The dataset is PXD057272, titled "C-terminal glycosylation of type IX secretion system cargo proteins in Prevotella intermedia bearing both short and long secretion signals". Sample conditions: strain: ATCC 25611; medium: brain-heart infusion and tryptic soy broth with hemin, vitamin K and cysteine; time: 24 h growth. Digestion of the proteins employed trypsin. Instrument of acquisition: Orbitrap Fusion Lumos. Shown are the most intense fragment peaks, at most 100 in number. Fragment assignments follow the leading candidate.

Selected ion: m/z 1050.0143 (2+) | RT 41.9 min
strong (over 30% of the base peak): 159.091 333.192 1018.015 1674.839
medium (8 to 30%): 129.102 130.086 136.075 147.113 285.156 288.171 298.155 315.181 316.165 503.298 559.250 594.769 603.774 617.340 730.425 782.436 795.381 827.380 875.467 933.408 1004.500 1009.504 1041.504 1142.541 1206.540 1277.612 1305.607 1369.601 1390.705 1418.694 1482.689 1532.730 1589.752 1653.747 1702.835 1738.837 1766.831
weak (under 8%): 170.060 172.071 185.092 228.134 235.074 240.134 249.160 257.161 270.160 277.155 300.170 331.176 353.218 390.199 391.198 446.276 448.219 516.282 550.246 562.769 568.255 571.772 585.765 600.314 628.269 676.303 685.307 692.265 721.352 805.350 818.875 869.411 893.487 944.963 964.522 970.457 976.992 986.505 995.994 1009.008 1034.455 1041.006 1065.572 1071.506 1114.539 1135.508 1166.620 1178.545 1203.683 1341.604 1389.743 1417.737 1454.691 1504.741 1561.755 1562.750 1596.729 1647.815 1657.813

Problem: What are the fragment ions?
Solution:
y2+ 333.192
prec-CH4SO++ 1018.015
immonium W 159.091
b11+ 1206.540
y4+ 503.298
b16-CH4SO+ 1702.835
y1+ 147.113
b15-CH4SO+ 1589.752
b15++ 827.380
b12+ 1369.601
y2-NH3+ 316.165
immonium Y 136.075
b12-CH4SO+ 1305.607
b11-H2O++ 594.769
internal-LNG 285.156
y5+ 617.340
b11-CH4SO+ 1142.541
b16+ 1766.831
b13-CH4SO+ 1418.694
y15++ 875.467
y1-H2O+ 129.102
b10-H2O++ 559.250
a16+ 1738.837
b14-CH4SO+ 1532.730
b8+ 933.408
y13++ 782.436
b15+ 1653.747
y2-H2O+ 315.181
prec-NH3++ 1041.504
b13+ 1482.689
y6+ 730.425
b11++ 603.774
y1-NH3+ 130.086
y3+ 446.276
b12++ 685.307
b10+ 1135.508
internal-YLNG 448.219
y7+ 893.487
internal-NG 172.071
b10-CH4SO+ 1071.506
a13+ 1454.691
prec-H2O++ 1041.006
y8+ 964.522
internal-LN 228.134
b14+ 1596.729
b8-CH4SO+ 869.411
b9+ 1034.455
y5-NH3+ 600.314
a12+ 1341.604
y12-H2O+ 1389.743
a11+ 1178.545
y10+ 1166.620
internal-YLN 391.198
y9+ 1065.572
b9-CH4SO+ 970.457
b6-CH4SO+ 628.269
b2+ 235.074
b6+ 692.265
internal-YL 277.155
b10++ 568.255
internal-IW 300.170
b7+ 805.350
internal-YL-CO 249.160
b12-H2O++ 676.303
b15-NH3++ 818.875

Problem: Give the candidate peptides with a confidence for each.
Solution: M[Oxidation]SDADRLQTTAYLNGIWK - very high